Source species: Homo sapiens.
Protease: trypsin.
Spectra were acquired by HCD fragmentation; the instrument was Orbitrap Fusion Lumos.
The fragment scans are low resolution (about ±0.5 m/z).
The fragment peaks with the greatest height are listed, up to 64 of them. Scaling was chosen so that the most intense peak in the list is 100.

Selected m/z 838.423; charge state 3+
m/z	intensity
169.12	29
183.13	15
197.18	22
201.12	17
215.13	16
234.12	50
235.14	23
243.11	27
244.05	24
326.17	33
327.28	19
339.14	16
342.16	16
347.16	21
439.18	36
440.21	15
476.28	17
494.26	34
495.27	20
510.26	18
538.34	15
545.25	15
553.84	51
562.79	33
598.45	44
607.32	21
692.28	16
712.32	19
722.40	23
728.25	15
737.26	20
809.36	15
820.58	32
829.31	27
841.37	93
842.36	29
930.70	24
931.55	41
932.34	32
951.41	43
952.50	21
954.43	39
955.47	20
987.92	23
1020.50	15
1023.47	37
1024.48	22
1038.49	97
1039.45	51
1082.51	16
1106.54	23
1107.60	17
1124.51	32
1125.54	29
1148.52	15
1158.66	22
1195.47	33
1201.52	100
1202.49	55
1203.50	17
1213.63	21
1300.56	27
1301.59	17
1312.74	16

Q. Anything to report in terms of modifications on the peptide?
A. The answer is no.

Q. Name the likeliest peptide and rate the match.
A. IPLQMEELSTAVYSNDDLFISK, 99%

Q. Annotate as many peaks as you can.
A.
- y10+, 1201.52
- y9+, 1038.49
- b7+, 841.37
- y10+ 13C, 1202.49
- y9+ 13C, 1039.45
- y2+, 234.12
- b11-H2O++, 598.45
- y8+, 951.41
- b8+, 954.43
- b9-H2O+, 1023.47
- y4+, 494.26
- b10-H2O+, 1124.51
- b7+ 13C, 842.36
- y11+, 1300.56
- y6+, 722.40
- y5+, 607.32
- y3+, 347.16
- b11+, 1213.63
- y8+ 13C, 952.50
- y13++, 737.26
- b8+ 13C, 955.47
- b6+, 712.32
- y4-H2O+ or y8++, 476.28
- y11+ 13C, 1301.59
- b12+, 1312.74
- a2+, 183.13
- y9-H2O+, 1020.50

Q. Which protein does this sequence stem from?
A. Reticulon-4 (RTN4, Q9NQC3), residues 828 to 849.

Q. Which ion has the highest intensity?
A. m/z: 1201.52 | Ion: y10+ | Description: the last 10 residues (YSNDDLFISK), charge 1+

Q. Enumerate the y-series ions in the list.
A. y2, y3, y4, y5, y6, y8, y9, y10, y11 and y13.

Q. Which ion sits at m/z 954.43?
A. The ion at m/z 954.43 is b8+, corresponding to the first 8 residues (IPLQMEEL), charge 1+.